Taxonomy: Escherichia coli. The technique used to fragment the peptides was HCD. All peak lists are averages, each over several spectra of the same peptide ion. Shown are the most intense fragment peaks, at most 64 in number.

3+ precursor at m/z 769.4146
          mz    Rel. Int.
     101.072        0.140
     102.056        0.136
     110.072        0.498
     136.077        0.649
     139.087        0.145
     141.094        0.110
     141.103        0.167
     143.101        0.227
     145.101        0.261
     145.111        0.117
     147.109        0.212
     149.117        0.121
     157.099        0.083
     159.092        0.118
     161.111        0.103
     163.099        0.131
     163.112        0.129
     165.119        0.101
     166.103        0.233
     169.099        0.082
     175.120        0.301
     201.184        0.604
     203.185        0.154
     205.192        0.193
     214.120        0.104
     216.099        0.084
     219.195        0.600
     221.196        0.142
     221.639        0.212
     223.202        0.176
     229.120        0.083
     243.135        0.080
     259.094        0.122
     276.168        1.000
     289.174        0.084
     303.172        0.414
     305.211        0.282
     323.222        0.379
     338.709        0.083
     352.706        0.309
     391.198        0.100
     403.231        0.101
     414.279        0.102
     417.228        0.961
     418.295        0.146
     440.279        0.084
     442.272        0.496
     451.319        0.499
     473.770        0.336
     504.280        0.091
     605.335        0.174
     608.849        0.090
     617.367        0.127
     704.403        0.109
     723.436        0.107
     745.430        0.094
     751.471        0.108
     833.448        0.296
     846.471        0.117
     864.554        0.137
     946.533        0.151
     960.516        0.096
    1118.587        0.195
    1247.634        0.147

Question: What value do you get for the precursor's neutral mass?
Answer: Neutral mass: 2305.222 Da; formula: (m/z − 1.00728) × 3.

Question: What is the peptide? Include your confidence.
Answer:
- [+304.2054]-HYVELLEGTNTQLLDTR (confidence 99%)

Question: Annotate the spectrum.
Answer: 101.072: Q immonium, 102.056: E immonium, 110.072: H immonium, 136.077: Y immonium, 175.120: y1, 216.099: internal TN, 221.639: b1++, 229.120: internal VE, 243.135: internal EL, 276.168: y2, 303.172: b2++, 305.211: cleaved tag, 352.706: b3++, 391.198: y3, 414.279: a1, 417.228: b4++, 442.272: b1, 473.770: b5++, 504.280: y4, 605.335: b2, 617.367: y5, 704.403: b3, 745.430: y6, 833.448: b4, 846.471: y7, 946.533: b5, 960.516: y8, 1118.587: y10, 1247.634: y11